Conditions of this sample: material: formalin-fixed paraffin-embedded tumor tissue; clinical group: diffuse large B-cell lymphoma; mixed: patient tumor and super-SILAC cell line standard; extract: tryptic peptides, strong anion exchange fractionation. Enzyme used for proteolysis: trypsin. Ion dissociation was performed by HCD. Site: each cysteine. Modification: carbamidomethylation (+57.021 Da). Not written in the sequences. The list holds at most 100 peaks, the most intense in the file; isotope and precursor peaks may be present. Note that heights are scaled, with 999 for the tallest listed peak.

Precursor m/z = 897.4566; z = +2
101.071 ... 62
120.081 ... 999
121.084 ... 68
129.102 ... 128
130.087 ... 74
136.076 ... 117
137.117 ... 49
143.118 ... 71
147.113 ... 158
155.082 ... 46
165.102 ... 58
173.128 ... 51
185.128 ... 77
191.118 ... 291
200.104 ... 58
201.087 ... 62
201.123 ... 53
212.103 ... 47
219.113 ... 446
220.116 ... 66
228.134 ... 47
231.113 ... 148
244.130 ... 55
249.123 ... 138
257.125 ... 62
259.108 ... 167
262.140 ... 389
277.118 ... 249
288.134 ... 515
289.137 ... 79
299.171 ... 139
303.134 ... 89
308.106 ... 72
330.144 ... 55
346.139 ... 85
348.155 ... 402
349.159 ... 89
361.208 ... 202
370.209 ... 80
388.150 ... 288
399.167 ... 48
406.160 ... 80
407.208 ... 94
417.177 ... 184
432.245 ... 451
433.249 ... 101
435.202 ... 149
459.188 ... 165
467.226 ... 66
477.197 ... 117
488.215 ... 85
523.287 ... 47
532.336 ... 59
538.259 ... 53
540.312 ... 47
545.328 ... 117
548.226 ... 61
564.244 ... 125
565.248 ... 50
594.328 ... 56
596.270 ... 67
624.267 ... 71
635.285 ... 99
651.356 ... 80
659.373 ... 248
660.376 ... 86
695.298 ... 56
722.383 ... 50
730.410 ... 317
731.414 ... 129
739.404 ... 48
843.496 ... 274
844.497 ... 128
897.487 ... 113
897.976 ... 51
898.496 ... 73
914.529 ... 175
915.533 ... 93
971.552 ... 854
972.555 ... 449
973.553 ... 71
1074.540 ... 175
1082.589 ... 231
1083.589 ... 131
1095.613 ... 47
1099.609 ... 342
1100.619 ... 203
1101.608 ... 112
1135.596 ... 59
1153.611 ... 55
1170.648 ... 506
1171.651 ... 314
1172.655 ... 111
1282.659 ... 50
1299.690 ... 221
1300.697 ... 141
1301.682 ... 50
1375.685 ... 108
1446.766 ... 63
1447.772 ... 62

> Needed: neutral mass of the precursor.
1792.899 Da, obtained as 2 × (m/z − 1.00728).

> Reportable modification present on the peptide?
Yes. What should be reported: acetylation on the N-terminus.

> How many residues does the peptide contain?
The peptide is 17 residues long.

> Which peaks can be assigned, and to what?
101.07 (immonium Q); 120.08 (immonium F); 121.08 (immonium F+i); 129.10 (y1-H2O); 130.09 (y1-NH3); 147.11 (y1); 185.13 (internal-AL); 200.10 (internal-AQ); 201.09 (internal-EA); 228.13 (internal-NI); 244.13 (y2-H2O); 249.12 (internal-FE-CO); 257.13 (internal-AQG); 259.11 (internal-FE-H2O); 262.14 (y2); 277.12 (internal-FE); 299.17 (internal-LAN); 330.14 (b3-H2O); 348.16 (b3); 349.16 (b3+i); 361.21 (y3); 370.21 (internal-QGAL); 432.25 (y4); 433.25 (y4+i); 545.33 (y5); 596.27 (a5); 624.27 (b5); 659.37 (y6); 660.38 (y6+i); 695.30 (b6); 730.41 (y7); 731.41 (y7+i); 843.50 (y8); 844.50 (y8+i); 914.53 (y9); 915.53 (y9+i); 971.55 (y10); 972.56 (y10+i); 973.55 (y10+2i); 1082.59 (y11-NH3); 1083.59 (y11-NH3+i); 1099.61 (y11); 1100.62 (y11+i); 1153.61 (y12-NH3); 1170.65 (y12); 1171.65 (y12+i); 1172.66 (y12+2i); 1282.66 (y13-NH3); 1299.69 (y13); 1300.70 (y13+i); 1446.77 (y14); 1447.77 (y14+i)

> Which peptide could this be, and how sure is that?
[Acetyl]-FASFEAQGALANIAVDK, probability 85% or [Acetyl]-FSAFEAQGALANIAVDK, probability 10%

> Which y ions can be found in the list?
y1, y2, y3, y4, y5, y6, y7, y8, y9, y10, y11, y12, y13 and y14.

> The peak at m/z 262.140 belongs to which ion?
The signal at m/z 262.140 is annotated y2: the last 2 residues (DK), charge 1+.

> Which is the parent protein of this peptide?
HLA class II histocompatibility antigen, DR alpha chain (HLA-DRA, P01903), residues 76 to 92.